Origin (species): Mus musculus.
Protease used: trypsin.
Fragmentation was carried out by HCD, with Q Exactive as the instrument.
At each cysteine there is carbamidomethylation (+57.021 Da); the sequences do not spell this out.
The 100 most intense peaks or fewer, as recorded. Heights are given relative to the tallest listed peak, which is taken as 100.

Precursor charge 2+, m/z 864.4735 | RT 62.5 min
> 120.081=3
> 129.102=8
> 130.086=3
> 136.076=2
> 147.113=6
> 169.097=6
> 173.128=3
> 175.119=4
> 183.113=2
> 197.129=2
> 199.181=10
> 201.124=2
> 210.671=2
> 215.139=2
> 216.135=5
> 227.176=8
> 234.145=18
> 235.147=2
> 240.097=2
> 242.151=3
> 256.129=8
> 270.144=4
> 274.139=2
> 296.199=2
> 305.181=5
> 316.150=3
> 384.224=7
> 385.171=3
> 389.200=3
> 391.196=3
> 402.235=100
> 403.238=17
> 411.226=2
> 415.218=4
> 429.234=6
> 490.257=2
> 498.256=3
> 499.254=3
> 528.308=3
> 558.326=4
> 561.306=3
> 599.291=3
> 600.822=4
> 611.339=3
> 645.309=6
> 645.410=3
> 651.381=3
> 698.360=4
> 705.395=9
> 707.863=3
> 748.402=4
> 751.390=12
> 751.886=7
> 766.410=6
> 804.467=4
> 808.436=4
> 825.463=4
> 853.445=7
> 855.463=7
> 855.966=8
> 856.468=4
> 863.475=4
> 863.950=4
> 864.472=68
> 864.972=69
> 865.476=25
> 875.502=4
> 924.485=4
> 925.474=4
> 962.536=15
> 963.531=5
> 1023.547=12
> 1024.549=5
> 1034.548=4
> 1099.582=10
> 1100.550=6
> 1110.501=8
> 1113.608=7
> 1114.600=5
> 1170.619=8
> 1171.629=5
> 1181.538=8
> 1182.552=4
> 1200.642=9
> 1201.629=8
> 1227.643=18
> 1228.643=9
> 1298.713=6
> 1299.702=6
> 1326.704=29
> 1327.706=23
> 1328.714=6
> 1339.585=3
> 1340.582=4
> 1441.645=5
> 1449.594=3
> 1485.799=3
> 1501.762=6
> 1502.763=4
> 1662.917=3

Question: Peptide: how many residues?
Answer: The peptide has 17 residues.

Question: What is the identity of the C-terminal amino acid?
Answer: The residue is lysine (K).

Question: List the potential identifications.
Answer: ILSDVTHSAVFGVPASK, 99%

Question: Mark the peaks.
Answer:
147.113	y1 +K
234.145	y2 +S
305.181	y3 +A
402.235	y4 +P
558.326	y6 +GV
705.395	y7 +F
804.467	y8 +V
875.502	y9 +A
962.536	y10 +S
1099.582	y11 +H
1200.642	y12 +T
600.822	y12++
1299.702	y13 +V
707.863	y14++ +D
1501.762	y15 +S
751.390	y15++
227.176	b2 +IL
429.234	b4 +SD
528.308	b5 +V
766.410	b7 +TH
853.445	b8 +S
924.485	b9 +A
1023.547	b10 +V
1170.619	b11 +F
1227.643	b12 +G
1326.704	b13 +V
129.102	y1-H2O
130.086	y1-NH3
216.135	y2-H2O
384.224	y4-H2O
296.199	b3-H2O
411.226	b4-H2O
611.339	b6-H2O
748.402	b7-H2O
199.181	a2
1298.713	a13
855.463	precursor-H2O++
855.966	precursor-NH3++
864.472	precursor++
169.097	internal-PA
173.128	internal-LS-CO
183.113	internal-LS-H2O
197.129	internal-VP
201.124	internal-LS
256.129	internal-PAS
316.150	internal-LSD
403.238	internal-VFGV
415.218	internal-LSDV
120.081	F immonium
235.147	y2 M+1
751.886	y15++ M+1
856.468	precursor-NH3++ M+1
864.972	precursor++ M+1
865.476	precursor++ M+2
963.531	y10 M+1
1024.549	b10 M+1
1171.629	b11 M+1
1228.643	b12 M+1
1327.706	b13 M+1
1328.714	b13 M+2
1502.763	y15 M+1

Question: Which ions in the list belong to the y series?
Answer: y1, y2, y3, y4, y6, y7, y8, y9, y10, y11, y12, y13, y14 and y15.